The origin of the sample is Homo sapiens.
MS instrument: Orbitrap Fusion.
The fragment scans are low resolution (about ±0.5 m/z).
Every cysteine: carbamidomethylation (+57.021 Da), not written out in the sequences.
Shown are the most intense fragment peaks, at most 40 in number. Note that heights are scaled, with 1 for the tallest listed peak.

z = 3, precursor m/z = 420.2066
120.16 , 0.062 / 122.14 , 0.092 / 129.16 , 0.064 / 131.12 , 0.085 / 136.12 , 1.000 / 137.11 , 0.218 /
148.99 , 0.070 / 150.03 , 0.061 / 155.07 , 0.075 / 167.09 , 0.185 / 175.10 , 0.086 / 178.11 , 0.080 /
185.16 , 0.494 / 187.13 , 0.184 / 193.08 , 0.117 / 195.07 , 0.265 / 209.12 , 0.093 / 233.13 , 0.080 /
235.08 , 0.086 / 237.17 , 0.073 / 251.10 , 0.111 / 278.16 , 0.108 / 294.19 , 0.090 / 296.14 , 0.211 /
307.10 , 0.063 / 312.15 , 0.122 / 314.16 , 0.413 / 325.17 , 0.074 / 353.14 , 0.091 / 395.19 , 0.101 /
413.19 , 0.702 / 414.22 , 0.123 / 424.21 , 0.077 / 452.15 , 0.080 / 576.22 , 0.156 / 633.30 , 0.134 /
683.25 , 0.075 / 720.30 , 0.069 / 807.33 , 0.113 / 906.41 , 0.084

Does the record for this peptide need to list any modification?
Yes, it has a heavy SILAC label on R12.

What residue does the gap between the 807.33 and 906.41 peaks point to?
Observed difference: 99.08. Matching residue: valine (V). Residue mass: 99.07.

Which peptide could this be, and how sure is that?
GTGHVSSGYVER[Label:13C(6)15N(4)]
Conf.: high, 99%

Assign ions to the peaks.
136.12 (immonium Y); 413.19 (y3+); 185.16 (y1+); 314.16 (y2+); 296.14 (y2-H2O+); 167.09 (y1-H2O+); 576.22 (y4+); 633.30 (y5+); 414.22 (y3+ isotope); 807.33 (y7+); 395.19 (y3-H2O+ or y7-H2O++); 353.14 (b4+); 131.12 (a2+); 906.41 (y8+); 452.15 (b5+); 683.25 (b8+); 325.17 (a4+); 720.30 (y6+)

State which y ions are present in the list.
y1, y2, y3, y4, y5, y6, y7 and y8.